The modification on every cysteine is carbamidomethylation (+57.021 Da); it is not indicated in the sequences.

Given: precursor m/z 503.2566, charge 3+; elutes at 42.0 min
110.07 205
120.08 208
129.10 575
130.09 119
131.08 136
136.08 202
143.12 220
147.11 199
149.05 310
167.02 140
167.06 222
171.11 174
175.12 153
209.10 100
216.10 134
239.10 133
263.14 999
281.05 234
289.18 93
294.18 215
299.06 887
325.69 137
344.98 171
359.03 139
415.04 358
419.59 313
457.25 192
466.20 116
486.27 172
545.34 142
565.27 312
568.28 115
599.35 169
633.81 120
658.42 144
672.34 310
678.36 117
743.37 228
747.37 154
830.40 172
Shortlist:
- VAAHGELSASQYFK (prob. 99%)
Mods: none
Intensity explained: 42%
Cleavages seen: 9 of 13
Taxon: Ectocarpus siliculosus
Interpreted peaks:
147.11: y(1)
294.18: y(2)
457.25: y(3)
672.34: y(5)
743.37: y(6)
830.40: y(7)
633.81: y(11)++
171.11: b(2)
565.27: b(6)
678.36: b(7)
129.10: y(1)-H2O
130.09: y(1)-NH3
568.28: y(4)-NH3
747.37: b(8)-H2O
143.12: a(2)
110.07: H immonium
120.08: F immonium
136.08: Y immonium

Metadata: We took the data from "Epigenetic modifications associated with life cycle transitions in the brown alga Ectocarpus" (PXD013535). This sample is of Ectocarpus siliculosus origin. Sample details: strain: Ec32; material: histones from isolated nuclei; extract: acid-extracted histones, SDS-PAGE gel band, protease digest. Digestion was done with trypsin. Fragmentation: HCD; instrument: Q Exactive HF-X.